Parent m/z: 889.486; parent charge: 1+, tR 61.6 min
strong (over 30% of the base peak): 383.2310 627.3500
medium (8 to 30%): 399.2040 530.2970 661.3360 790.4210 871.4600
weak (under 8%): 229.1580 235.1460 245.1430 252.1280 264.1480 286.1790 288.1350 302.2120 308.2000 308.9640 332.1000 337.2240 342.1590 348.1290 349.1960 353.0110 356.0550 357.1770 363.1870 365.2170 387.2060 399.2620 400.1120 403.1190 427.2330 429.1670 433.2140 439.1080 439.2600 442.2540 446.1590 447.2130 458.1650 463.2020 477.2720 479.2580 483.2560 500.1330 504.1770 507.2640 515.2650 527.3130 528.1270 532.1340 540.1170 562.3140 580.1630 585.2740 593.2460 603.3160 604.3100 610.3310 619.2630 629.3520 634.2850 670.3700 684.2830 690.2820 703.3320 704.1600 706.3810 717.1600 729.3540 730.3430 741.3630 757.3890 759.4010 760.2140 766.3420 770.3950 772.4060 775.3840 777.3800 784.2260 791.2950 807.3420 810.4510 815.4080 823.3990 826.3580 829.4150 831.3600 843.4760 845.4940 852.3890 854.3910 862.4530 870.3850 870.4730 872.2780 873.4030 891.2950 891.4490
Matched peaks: 229.1580 y2 +PI, 286.1790 y3 +G, 383.2310 y4 +P, 530.2970 y5 +F, 627.3500 y6 +P, 790.4210 y7 +Y, 507.2640 b4, 604.3100 b5 +P, 661.3360 b6 +G, 365.2170 y4-H2O, 235.1460 a2, 871.4600 p-H2O, 399.2040 internal PFPG
Rank 1: VYPFPGPI [99%]
PTMs: none
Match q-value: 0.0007
From protein: Beta-casein (CSN2, P02666)
Location: 74-81
Neutral mass: 888.479 Da
Order taken from the database: P7-I8

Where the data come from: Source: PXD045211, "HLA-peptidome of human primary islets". Species of origin: Homo sapiens. Recorded for this sample: material: pancreatic islets; clinical group: non-diabetic donor; treatment: none (untreated); extract: HLA class I-bound peptides (W6/32 immunoprecipitation). Which protease was used? None; the peptides were measured undigested. Tandem mass spectra were obtained on timsTOF SCP.